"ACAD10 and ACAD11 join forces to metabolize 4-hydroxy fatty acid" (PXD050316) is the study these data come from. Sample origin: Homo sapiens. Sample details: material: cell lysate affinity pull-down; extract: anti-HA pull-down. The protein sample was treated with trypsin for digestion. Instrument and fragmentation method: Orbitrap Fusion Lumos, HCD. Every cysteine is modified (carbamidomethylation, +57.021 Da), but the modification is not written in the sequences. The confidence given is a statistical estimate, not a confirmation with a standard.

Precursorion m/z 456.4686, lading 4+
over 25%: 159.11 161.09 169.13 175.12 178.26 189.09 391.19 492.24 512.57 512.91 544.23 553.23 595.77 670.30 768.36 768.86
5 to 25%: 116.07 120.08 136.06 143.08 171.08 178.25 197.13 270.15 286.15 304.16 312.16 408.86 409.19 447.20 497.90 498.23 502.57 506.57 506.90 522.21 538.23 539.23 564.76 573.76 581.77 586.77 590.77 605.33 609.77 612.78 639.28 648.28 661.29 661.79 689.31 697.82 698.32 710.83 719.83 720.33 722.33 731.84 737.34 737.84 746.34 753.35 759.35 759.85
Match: TSVPVDSFFSLLTSER, carrying a calcium ion in place of two protons (+37.947 Da) at an undetermined site
ID confidence: probable
Protein's organism: Homo sapiens
Precursor neutral mass: 1821.845 Da
Ions assigned:
- 120.08: imm F
- 161.09: a2
- 171.08: b2-H2O
- 175.12: y1
- 189.09: b2
- 270.15: b3-H2O
- 286.15: y2-H2O
- 304.16: y2
- 391.19: y3
- 492.24: y4
- 605.33: y5
- 661.29: y11-H2O 2+
- 661.79: y11-H2O 2+ iso1
- 670.30: y11 2+
- 710.83: y12-H2O 2+
- 719.83: y12 2+
- 720.33: y12 2+ iso1
- 759.35: y13-H2O 2+
- 759.85: y13-H2O 2+ iso1
- 768.36: y13 2+
- 768.86: y13 2+ iso1